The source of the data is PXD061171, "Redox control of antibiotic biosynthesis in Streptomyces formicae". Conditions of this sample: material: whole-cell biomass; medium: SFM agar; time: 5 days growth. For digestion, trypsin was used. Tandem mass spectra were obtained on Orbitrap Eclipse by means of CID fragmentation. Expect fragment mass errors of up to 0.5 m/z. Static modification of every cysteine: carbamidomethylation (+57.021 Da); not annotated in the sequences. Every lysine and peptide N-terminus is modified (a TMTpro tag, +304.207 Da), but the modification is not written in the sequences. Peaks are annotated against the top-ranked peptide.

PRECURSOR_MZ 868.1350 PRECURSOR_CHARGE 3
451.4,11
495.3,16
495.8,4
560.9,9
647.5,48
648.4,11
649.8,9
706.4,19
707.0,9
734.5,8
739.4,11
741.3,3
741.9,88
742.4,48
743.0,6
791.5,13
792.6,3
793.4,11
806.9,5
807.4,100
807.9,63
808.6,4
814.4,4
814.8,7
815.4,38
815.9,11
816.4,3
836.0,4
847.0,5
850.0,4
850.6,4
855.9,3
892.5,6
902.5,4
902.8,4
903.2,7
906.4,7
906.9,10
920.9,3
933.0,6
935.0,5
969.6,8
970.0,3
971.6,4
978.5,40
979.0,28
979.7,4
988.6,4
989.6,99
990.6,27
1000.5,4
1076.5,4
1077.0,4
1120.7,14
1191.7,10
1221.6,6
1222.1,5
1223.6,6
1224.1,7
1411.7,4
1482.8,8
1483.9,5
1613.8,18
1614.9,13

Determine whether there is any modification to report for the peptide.
None.

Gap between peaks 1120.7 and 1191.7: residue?
It works out to 71.0, which fits alanine (A) (residue mass 71.0).

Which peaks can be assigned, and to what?
y1 451.4
y3 647.5
y4 734.5
y5 791.5
y6 892.5
y7 989.6
y7^2+ 495.3
y8 1120.7
y8^2+ 560.9
y9 1191.7
b8^2+ 649.8
b9 1411.7
b9^2+ 706.4
b10 1482.8
b10^2+ 741.9
b11 1613.8
b11^2+ 807.4
b12^2+ 855.9
b13^2+ 906.9
b14^2+ 935.0
b15^2+ 978.5
b17^2+ 1076.5
y7-H2O 971.6
b15-H2O^2+ 969.6
y3 M+1 648.4
y5 M+1 792.6
y7 M+1 990.6
b10 M+1 1483.9
b11 M+1 1614.9

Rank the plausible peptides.
RNGDFEQFLAMPTGSPVK
Confidence: confident

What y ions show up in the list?
y1, y3, y4, y5, y6, y7, y8 and y9.

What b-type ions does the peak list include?
b8, b9, b10, b11, b12, b13, b14, b15 and b17.

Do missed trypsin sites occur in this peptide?
1; cleavage was missed after R1.

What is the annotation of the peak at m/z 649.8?
m/z 649.8 corresponds to b8^2+, i.e. the first 8 residues (RNGDFEQF), charge 2+.